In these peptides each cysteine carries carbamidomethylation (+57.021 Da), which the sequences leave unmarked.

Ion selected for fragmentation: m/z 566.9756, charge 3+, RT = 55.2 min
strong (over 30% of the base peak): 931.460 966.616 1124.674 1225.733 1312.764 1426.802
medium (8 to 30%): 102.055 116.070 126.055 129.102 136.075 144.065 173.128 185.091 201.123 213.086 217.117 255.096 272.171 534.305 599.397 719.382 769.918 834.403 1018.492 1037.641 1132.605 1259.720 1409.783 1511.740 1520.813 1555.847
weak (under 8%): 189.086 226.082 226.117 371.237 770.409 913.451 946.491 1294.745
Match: (ac)-TENSTSAPAAKPKRAK (confidence 0.99)
Mods: acetylation on the N-terminus
Monoisotopic mass: 1697.9060 Da
Precursor error: -0.6 ppm
Matched intensity: 53%
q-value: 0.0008
Precursor neutral mass: 1697.905 Da
Stretches of unproven order: S6-A7, P8-K11, P12-K16
Matched peaks:
- y9, 966.616
- y11, 1124.674
- y12, 1225.733
- y13, 1312.764
- y14, 1426.802
- y1-H2O, 129.102
- y5, 599.397
- y14-NH3, 1409.783
- Imm-E, 102.055
- y2-NH3, 201.123
- b2-H2O, 255.096
- y15-NH3 2+, 769.918
- y15, 1555.847
- a1, 116.070
- b1, 144.065
- y13-H2O, 1294.745
- internal ST, 189.086

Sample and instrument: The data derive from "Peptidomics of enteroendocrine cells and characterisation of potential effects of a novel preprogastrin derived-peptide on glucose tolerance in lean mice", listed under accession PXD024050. Source species: Mus musculus. FACS-sorted cells or tissue homogenised in 6 M guanidine HCl, 80% acetonitrile precipitation, HLB µElution SPE, reduction and alkylation; nano-flow LC-MS/MS on Q Exactive Plus, data-dependent acquisition, PEAKS identification. These are peptides measured without any protease digest.